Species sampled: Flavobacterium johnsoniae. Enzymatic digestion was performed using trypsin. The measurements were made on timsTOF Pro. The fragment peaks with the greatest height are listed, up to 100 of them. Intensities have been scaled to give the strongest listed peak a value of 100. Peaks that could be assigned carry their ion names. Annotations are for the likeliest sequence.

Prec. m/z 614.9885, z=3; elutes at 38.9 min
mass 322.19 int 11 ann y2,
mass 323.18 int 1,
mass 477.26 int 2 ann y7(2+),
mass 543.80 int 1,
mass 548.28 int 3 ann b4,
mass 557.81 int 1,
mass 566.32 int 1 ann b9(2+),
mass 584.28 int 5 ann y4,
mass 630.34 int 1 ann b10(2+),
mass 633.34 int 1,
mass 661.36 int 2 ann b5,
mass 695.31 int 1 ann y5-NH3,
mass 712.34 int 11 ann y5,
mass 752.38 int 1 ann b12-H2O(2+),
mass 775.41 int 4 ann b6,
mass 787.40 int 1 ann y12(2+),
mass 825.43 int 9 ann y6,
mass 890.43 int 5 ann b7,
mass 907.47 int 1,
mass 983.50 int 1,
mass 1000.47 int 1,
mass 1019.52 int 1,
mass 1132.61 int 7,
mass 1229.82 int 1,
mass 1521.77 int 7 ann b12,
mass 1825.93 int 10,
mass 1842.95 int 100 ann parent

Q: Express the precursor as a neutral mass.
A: By the relation M = (m/z − 1.00728) × 3, M is 1841.944 Da.

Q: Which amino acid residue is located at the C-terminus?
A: Arginine [R].

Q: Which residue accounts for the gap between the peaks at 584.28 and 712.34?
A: Between the peaks lies a gap of 128.06, matching glutamine (Q), for which the residue mass is 128.06.

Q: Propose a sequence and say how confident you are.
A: LRYDLNDKIQFDFR
Probability: 99%
Close rivals: none close

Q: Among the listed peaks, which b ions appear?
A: b4, b5, b6, b7, b9, b10 and b12.

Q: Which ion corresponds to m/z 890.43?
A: At m/z 890.43 the ion is b7, which denotes the first 7 residues (LRYDLND), charge 1+.

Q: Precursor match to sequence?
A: Calculated m/z 614.9881 implies an error of +0.7 ppm.

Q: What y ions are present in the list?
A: y2, y4, y5, y6, y7 and y12.